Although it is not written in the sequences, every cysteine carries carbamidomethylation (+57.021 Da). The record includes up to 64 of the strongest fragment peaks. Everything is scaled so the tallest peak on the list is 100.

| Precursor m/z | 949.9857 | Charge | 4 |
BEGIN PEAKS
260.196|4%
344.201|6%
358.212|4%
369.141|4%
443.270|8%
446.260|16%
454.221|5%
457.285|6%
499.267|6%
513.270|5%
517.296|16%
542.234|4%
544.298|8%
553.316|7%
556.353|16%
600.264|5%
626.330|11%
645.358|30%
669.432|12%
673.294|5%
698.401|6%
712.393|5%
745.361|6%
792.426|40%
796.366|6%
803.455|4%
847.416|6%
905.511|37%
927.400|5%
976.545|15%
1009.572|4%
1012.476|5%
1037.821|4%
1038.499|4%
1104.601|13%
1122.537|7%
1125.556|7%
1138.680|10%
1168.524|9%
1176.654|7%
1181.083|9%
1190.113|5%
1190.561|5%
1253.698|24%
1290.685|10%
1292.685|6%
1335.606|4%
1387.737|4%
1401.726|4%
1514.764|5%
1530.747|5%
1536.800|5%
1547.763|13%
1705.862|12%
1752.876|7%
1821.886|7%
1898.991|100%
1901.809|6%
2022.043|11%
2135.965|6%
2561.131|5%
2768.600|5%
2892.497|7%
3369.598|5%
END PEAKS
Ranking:
1. MLVVLLQANRDPDAGIDEAQVEQDAQALFQAGELK selected as M+1: 80%
2. MLVVLLQANRDPDAGIDEAQ(deam)VEQDAQALFQAGELK: 5%
Deamidation and a 13C precursor both add about 1 Da.
Source protein: Annexin A5 (ANXA5, P08758)
Measured neutral mass: 3795.914 Da (M+1 peak)
Marked peaks for the leading candidate: 260.20 [y2]; 344.20 [b3]; 443.27 [b4]; 446.26 [y4]; 517.30 [y5]; 544.30 [y10-NH3++]; 556.35 [b5]; 645.36 [y6]; 669.43 [b6]; 792.43 [y7]; 905.51 [y8]; 976.55 [y9]; 1104.60 [y10]; 1138.68 [b10]; 1181.08 [b22-NH3++]; 1253.70 [b11]; 1290.69 [y12]; 1401.73 [y13-NH3]; 1530.75 [y14-NH3]; 1536.80 [b14]; 1547.76 [y14]; 2022.04 [b19]

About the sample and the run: The sample was taken from Homo sapiens. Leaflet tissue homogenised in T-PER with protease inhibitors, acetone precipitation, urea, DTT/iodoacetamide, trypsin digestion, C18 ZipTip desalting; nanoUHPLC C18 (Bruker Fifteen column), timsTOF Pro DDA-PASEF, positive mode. Digestion: trypsin.